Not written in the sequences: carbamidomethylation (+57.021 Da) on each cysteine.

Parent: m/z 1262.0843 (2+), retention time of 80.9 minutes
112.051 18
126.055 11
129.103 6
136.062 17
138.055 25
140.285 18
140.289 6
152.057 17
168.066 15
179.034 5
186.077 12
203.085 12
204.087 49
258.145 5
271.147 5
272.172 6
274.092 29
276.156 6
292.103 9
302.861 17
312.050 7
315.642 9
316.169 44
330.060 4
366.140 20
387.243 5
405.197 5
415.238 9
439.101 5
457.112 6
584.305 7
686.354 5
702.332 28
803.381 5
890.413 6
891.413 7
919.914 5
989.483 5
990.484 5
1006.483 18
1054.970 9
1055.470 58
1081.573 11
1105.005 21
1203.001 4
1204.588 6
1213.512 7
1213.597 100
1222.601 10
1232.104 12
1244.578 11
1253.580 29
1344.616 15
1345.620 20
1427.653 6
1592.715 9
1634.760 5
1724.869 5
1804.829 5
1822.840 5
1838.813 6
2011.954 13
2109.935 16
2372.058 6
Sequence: AMIVPSSPSKT[Phospho]PEEVSTPAEEEK (prob. 95%)
Mods: phosphorylation on T11; Monoisotopic mass: 2522.1499 Da; Explained intensity: 27%; Bond coverage: 11 of 22; Protein's organism: Homo sapiens; Neutral mass: 2522.154 Da; Order taken from the database: A1-M2, P5-S7, P8-T11, P12-E14, P18-E20, E22-K23
Peak assignments:
112.051 18 unknown
126.055 11 unknown
129.103 6 y1-H2O
136.062 17 unknown
138.055 25 unknown
140.285 18 unknown
140.289 6 unknown
152.057 17 unknown
168.066 15 unknown
179.034 5 unknown
186.077 12 unknown
203.085 12 b2
204.087 49 unknown
258.145 5 y2-H2O
271.147 5 unknown
272.172 6 unknown
274.092 29 unknown
276.156 6 y2
292.103 9 unknown
302.861 17 unknown
312.050 7 unknown
315.642 9 unknown
316.169 44 b3
330.060 4 unknown
366.140 20 unknown
387.243 5 a4
405.197 5 y3
415.238 9 b4
439.101 5 unknown
457.112 6 unknown
584.305 7 internal-PSSPSK
686.354 5 b7
702.332 28 y6
803.381 5 y7
890.413 6 y8
891.413 7 unknown
919.914 5 unknown
989.483 5 y9
990.484 5 y9 13C
1006.483 18 unknown
1054.970 9 y19^2
1055.470 58 unknown
1081.573 11 b11-H3PO4
1105.005 21 unknown
1203.001 4 unknown
1204.588 6 unknown
1213.512 7 unknown
1213.597 100 unknown
1222.601 10 unknown
1232.104 12 unknown
1244.578 11 unknown
1253.580 29 parent-NH3^2
1344.616 15 y12
1345.620 20 y12 13C
1427.653 6 y13-H3PO4
1592.715 9 unknown
1634.760 5 unknown
1724.869 5 unknown
1804.829 5 unknown
1822.840 5 unknown
1838.813 6 unknown
2011.954 13 unknown
2109.935 16 unknown
2372.058 6 unknown

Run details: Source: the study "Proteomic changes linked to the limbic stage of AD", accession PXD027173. The sample was taken from Homo sapiens. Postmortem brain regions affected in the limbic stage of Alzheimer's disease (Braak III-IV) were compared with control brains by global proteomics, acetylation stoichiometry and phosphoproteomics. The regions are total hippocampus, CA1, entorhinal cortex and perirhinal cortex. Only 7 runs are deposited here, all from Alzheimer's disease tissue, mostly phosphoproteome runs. Sample conditions: material: brain tissue, entorhinal cortex; clinical group: Alzheimer's disease (Braak stage III-IV); extract: Fe(III)-IMAC phosphopeptide enrichment. The proteins had been digested by trypsin. These are HCD spectra acquired on Q Exactive HF.